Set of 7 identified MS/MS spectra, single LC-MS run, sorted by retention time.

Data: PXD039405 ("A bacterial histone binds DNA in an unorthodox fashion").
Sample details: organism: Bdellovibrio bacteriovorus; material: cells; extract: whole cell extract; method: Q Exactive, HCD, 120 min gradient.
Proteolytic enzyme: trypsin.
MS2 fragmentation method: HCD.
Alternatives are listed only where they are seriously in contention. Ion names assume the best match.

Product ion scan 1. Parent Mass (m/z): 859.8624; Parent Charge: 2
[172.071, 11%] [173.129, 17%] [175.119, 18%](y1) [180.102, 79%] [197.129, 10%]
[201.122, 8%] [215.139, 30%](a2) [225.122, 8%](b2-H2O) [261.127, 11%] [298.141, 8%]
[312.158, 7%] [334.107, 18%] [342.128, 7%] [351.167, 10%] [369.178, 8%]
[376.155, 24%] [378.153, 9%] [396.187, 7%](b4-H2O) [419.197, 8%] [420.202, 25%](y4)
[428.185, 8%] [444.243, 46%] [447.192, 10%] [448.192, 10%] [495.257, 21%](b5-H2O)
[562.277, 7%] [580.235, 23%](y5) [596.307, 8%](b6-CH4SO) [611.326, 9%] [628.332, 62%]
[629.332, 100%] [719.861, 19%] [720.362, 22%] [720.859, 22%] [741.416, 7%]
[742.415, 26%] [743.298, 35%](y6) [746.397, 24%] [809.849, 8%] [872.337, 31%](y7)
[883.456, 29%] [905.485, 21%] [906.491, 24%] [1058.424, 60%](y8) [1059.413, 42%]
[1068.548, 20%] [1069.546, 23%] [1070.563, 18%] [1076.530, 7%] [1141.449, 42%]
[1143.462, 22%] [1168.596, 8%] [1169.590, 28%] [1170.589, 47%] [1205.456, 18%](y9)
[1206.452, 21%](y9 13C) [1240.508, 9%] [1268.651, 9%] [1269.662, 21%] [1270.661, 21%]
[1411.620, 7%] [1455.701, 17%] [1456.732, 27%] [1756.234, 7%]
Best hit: ELGNVM(+15.99)WEYC(+57.02)GMGR via the M+1 peak
Reliability: 99%
Mods: oxidation on M6 and carbamidomethylation on C10
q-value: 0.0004
Taxon: Bdellovibrio bacteriovorus

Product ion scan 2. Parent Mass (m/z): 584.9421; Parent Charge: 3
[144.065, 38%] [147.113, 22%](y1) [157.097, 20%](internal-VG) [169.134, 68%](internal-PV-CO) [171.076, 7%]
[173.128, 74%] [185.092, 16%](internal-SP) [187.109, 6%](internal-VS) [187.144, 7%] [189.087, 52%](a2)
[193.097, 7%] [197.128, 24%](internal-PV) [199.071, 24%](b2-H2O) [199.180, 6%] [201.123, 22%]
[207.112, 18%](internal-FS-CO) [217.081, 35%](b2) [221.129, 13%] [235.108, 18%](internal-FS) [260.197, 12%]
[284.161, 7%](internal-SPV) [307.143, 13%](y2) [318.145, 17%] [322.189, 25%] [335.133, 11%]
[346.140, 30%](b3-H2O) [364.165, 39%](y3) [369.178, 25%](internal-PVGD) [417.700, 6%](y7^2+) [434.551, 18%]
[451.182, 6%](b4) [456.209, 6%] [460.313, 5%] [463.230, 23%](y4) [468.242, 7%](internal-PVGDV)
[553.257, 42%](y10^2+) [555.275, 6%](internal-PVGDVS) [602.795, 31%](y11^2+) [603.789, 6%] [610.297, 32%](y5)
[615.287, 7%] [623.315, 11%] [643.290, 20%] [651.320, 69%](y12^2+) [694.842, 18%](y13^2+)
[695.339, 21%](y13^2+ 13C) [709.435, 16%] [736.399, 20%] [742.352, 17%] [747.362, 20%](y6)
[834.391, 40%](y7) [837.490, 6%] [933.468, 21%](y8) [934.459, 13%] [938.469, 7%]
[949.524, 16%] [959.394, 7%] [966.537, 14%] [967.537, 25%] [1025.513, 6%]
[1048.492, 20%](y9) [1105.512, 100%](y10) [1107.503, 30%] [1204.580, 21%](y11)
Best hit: DTFSPVGDVSHFVGC(+57.02)K via the M+1 peak
Reliability: 99%
Mods: carbamidomethylation on C15
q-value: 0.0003
Taxon: Bdellovibrio bacteriovorus

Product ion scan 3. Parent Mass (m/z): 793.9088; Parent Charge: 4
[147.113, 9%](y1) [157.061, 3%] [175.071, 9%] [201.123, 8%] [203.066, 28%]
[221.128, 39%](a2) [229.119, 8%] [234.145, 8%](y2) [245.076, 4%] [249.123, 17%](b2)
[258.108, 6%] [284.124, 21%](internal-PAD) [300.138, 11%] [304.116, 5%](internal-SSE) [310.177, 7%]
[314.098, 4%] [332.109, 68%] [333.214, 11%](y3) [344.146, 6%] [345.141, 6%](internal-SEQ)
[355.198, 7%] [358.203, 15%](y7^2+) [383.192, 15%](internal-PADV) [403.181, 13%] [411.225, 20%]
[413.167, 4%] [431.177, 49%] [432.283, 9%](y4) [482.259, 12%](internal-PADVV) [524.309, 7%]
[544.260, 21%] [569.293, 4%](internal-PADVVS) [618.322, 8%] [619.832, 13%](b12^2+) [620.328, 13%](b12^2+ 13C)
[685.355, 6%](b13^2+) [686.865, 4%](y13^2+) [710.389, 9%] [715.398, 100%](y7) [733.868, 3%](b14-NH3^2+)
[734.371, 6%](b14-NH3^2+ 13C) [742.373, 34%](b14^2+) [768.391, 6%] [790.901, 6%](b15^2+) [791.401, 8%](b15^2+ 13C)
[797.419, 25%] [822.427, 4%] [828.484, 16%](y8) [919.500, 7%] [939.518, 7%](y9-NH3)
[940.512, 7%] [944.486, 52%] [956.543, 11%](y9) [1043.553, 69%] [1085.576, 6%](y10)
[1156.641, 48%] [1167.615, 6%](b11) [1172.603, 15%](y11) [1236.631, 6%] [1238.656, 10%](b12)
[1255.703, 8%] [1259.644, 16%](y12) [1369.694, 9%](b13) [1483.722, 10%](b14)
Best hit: TFAQDVALHIAAMNPM(+15.99)AISSEQIPADVVSK via the M+2 peak
Reliability: 90%
Mods: oxidation on M16
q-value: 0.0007
Taxon: Bdellovibrio bacteriovorus

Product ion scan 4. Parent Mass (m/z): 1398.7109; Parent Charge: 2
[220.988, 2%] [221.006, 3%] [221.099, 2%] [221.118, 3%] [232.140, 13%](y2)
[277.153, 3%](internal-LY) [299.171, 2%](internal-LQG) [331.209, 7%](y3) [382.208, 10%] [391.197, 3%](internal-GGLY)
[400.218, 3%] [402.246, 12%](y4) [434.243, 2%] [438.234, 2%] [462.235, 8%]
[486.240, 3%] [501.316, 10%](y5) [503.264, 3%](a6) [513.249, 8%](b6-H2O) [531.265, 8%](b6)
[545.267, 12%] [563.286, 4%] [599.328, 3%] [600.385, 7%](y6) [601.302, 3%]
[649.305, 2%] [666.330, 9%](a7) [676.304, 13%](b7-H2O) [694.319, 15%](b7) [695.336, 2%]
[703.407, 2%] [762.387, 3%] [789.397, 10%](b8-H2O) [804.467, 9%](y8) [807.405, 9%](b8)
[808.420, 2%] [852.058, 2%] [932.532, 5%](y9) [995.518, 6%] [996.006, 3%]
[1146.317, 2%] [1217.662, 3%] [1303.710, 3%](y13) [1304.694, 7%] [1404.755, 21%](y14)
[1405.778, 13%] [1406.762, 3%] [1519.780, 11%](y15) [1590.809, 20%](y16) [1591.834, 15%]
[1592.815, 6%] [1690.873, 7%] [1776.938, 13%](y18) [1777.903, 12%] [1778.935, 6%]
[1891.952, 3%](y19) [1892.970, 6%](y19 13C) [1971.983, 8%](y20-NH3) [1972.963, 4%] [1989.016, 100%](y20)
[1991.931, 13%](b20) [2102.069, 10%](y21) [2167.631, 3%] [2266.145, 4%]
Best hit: MTAGGLYIPDSVADTSGNLQGFVVAVGR via the M+1 peak
Reliability: 99%
Mods: none
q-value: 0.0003
Taxon: Bdellovibrio bacteriovorus

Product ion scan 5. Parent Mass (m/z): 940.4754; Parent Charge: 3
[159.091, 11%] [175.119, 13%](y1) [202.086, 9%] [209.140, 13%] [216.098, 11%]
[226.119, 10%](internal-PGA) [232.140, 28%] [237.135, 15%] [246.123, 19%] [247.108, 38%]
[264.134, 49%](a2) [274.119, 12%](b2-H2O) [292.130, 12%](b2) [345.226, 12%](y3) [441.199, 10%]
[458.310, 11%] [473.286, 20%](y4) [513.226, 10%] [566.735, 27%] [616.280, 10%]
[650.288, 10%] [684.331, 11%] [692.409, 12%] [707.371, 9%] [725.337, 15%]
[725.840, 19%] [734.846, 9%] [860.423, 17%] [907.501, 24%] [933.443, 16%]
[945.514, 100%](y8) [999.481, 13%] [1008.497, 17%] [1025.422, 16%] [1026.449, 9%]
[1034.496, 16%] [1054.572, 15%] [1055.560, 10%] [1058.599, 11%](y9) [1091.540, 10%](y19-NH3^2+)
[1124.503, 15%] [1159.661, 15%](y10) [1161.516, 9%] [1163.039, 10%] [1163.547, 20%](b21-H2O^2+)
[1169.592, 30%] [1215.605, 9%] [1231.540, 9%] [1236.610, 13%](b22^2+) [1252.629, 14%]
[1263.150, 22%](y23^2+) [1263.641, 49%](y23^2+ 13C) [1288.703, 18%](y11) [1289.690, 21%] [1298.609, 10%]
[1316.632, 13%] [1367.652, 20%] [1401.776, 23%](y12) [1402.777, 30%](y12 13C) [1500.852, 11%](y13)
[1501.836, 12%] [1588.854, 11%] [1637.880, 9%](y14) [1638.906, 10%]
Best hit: QYPGATSVDMEHVIETIPFLDQAVR via the M+3 peak
Reliability: 90%
Mods: none
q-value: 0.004
Taxon: Bdellovibrio bacteriovorus

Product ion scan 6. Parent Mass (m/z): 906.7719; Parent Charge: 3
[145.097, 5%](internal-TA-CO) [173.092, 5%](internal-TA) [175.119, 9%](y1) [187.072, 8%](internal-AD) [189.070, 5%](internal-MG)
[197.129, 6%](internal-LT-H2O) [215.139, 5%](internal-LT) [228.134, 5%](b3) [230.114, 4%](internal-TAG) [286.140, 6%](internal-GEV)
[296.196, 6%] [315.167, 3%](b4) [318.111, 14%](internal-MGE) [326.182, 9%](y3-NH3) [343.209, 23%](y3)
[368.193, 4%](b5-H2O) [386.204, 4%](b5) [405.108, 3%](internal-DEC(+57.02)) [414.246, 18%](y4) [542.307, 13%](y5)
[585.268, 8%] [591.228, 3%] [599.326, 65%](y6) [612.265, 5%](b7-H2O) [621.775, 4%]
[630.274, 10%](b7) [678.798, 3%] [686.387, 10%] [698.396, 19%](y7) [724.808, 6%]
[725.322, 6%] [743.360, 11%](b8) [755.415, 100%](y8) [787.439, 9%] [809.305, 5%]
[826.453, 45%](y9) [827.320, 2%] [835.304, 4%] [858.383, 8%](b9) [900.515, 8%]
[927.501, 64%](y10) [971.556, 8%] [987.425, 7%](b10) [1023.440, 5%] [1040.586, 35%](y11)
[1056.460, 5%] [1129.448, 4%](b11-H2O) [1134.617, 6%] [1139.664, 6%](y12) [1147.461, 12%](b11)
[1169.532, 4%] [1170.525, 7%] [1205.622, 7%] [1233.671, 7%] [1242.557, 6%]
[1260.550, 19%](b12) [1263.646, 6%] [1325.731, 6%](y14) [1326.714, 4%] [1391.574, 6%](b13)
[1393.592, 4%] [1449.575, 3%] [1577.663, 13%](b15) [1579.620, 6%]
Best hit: AGVSADEIDEC(+57.02)IMGEVLTAGVGQAPAR via the M+2 peak
Reliability: 99%
Mods: carbamidomethylation on C11
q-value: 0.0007

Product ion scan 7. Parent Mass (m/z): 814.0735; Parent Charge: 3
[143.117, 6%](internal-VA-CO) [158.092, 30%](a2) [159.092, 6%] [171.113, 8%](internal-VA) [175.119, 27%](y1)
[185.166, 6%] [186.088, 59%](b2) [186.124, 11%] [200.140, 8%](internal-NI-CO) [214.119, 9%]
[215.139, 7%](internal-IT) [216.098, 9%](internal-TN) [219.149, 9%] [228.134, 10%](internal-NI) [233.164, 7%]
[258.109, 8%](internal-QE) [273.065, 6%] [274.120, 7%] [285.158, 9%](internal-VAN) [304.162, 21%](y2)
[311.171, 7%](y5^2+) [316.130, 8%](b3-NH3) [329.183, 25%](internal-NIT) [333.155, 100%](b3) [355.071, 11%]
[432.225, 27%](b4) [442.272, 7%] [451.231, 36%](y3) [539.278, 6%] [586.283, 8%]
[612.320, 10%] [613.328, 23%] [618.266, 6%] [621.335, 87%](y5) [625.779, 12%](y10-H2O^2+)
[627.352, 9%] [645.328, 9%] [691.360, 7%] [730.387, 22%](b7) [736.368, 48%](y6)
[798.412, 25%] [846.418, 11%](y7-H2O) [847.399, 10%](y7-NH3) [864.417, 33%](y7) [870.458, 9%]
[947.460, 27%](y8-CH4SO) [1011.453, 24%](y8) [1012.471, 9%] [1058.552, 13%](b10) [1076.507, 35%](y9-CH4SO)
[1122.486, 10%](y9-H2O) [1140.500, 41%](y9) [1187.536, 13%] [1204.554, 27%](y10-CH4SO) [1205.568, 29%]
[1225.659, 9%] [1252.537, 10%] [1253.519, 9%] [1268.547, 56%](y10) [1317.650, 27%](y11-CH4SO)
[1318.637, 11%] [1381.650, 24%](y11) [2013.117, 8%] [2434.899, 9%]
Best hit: NAFVANITNLLQEM(+15.99)QDGLFER via the M+1 peak
Reliability: 99%
Mods: oxidation on M14
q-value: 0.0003
Taxon: Bdellovibrio bacteriovorus